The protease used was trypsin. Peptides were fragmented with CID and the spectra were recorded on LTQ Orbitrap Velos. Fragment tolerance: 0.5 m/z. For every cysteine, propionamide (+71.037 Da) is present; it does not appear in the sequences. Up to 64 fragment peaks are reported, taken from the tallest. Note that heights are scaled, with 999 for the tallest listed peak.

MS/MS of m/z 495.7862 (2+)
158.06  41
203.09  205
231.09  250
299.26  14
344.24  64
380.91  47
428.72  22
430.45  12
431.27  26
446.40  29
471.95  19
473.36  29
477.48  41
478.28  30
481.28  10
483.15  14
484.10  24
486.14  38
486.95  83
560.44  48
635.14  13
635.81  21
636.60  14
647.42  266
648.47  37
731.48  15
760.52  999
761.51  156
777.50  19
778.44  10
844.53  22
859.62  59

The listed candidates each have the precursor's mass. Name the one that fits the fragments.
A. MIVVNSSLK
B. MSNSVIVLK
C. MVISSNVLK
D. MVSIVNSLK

Answer C: MVISSNVLK. Per candidate, the matched b and y ions number 6 for A, 5 for B, 12 for C and 9 for D.

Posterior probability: 99%
Explained peaks: 473.36 is y4, 560.44 is y5 +S, 647.42 is y6 +S, 760.52 is y7 +I, 380.91 is y7²⁺, 859.62 is y8 +V, 231.09 is b2 +MV, 344.24 is b3 +I, 431.27 is b4 +S, 731.48 is b7 +SNV, 844.53 is b8 +L, 203.09 is a2, 486.95 is precursor-H2O²⁺, 648.47 is y6 M+1, 761.51 is y7 M+1